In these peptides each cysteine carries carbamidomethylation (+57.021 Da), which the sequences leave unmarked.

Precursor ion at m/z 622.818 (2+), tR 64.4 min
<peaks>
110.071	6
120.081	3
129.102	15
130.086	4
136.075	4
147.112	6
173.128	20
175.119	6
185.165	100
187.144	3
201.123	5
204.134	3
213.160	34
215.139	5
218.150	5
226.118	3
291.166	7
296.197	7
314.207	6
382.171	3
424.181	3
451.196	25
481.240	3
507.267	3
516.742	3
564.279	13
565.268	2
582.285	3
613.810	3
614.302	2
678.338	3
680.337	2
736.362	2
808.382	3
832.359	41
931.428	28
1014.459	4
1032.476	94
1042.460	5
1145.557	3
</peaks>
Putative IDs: {"VITVD(-h2o)GNICSGK": "probable, 85%"}
Formula: C52H89N15O18S
Calculated monoisotopic mass: 1243.6231 Da
Intensity explained: 89%
Bonds covered: 9 of 11
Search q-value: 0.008
Species: Mus musculus
Measured neutral mass: 1243.621 Da
Stretches of unproven order: D5-N7
Peaks accounted for: y1-H2O = 129.102, y1-NH3 = 130.086, y1 = 147.112, internal-TV-CO = 173.128, a2 = 185.165, internal-IT-CO = 187.144, internal-TV = 201.123, y2 = 204.134, b2 = 213.160, internal-IT = 215.139, y3 = 291.166, b3-H2O = 296.197, b3 = 314.207, internal-D(-h2o)GNI = 382.171, y4 = 451.196, y10(2+) = 516.742, y5 = 564.279, precursor-H2O(2+) = 613.810, precursor-NH3(2+) = 614.302, y8 = 832.359, y9 = 931.428, y10-H2O = 1014.459, y10 = 1032.476, y11 = 1145.557

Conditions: Sampled organism(s): Mus musculus. Cleaved with trypsin.